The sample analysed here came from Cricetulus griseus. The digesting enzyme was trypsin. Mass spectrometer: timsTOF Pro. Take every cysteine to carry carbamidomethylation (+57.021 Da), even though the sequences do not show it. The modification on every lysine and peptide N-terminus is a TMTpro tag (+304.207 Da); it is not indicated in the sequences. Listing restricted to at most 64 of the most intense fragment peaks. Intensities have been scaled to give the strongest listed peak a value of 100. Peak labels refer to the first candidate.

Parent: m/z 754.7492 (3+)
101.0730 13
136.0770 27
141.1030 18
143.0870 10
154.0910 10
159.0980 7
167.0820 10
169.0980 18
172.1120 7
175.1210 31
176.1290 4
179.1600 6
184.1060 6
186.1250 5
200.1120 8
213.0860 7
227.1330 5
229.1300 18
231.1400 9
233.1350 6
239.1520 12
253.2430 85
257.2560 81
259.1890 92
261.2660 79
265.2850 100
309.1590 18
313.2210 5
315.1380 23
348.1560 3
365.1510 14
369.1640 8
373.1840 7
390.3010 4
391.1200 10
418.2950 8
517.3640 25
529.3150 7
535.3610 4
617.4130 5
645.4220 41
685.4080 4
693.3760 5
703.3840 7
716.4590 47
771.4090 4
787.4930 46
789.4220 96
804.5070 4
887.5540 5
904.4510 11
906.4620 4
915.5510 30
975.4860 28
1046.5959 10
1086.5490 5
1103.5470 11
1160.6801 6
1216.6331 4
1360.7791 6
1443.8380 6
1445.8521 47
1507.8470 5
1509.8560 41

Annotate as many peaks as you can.
y(1) 175.12; y(5) 529.32; y(7) 789.42; y(8) 904.45; y(9) 975.49; y(10) 1103.55; y(11) 1216.63; b(1) 418.30; b(2) 517.36; b(3) 645.42; b(4) 716.46; b(5) 787.49; b(6) 915.55; b(7) 1046.60; y(2)-NH3 229.13; y(7)-H2O 771.41; a(1) 390.30; a(6) 887.55; internal PYS 348.16; immonium Y 136.08

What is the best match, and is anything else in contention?
LVQAAQMLQADPYSVPAR (confident)

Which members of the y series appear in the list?
y1, y5, y7, y8, y9, y10 and y11.

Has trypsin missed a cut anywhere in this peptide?
Zero.